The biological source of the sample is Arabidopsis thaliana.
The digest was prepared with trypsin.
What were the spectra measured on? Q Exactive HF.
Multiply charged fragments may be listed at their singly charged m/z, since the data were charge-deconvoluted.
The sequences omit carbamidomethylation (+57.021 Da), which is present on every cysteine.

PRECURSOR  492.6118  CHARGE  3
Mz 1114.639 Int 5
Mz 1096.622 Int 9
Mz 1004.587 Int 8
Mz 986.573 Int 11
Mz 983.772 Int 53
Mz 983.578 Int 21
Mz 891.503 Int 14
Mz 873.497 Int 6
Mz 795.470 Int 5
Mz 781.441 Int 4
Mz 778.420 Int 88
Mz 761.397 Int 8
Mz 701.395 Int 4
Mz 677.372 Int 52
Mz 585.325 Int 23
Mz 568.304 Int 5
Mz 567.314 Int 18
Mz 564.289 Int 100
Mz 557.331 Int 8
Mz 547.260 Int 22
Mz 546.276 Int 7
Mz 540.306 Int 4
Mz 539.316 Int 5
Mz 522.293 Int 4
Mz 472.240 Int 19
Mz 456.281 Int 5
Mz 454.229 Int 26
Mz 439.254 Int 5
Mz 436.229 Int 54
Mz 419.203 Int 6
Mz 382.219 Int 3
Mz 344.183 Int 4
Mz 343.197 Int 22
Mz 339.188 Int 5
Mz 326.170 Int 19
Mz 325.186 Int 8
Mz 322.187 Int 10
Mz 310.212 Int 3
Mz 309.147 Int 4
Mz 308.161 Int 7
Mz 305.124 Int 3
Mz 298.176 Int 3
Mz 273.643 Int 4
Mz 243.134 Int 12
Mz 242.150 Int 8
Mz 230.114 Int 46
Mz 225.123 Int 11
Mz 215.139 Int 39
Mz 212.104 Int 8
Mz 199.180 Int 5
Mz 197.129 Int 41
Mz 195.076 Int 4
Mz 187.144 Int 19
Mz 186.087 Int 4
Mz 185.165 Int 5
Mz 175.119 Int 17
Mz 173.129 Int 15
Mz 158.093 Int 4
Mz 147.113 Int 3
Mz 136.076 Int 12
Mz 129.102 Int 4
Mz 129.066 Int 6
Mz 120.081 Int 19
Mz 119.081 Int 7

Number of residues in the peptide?
Peptide length = 12 residues.

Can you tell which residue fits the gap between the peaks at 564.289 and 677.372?
The residue matching the gap of 113.083 is leucine or isoleucine (L/I), residue mass 113.084.

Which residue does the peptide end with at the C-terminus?
The residue is arginine (R).

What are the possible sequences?
EITQLLTLQNFR
Conf.: 99%
Not ruled out: none found

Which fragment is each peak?
* 120.081 = F immonium
* 158.093 = y1-NH3
* 175.119 = y1
* 212.104 = internal TQ-H2O
* 215.139 = a2
* 225.123 = b2-H2O
* 230.114 = internal TQ
* 242.150 = internal QL
* 243.134 = b2
* 322.187 = y2
* 325.186 = internal ITQ-H2O
* 326.170 = b3-H2O
* 339.188 = y5²⁺
* 343.197 = internal ITQ
* 344.183 = b3
* 419.203 = y3-NH3
* 436.229 = y3
* 454.229 = b4-H2O
* 456.281 = internal ITQL
* 472.240 = b4
* 546.276 = y4-H2O
* 547.260 = y4-NH3
* 557.331 = a5
* 564.289 = y4
* 567.314 = b5-H2O
* 585.325 = b5
* 677.372 = y5
* 761.397 = y6-NH3
* 778.420 = y6
* 781.441 = b7-H2O
* 873.497 = y7-H2O
* 891.503 = y7
* 986.573 = y8-H2O
* 1004.587 = y8
* 1114.639 = y9-H2O

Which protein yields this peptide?
Topless-related protein 3 (TPR3, Q84JM4), residues 114 to 125; number of other genes with the same peptide: 3.

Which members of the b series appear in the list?
b2, b3, b4 and b5.

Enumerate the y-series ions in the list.
y1, y2, y3, y4, y5, y6, y7 and y8.

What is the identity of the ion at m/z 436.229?
The peak at m/z 436.229 comes from y3, that is, the last 3 residues (NFR), charge 1+.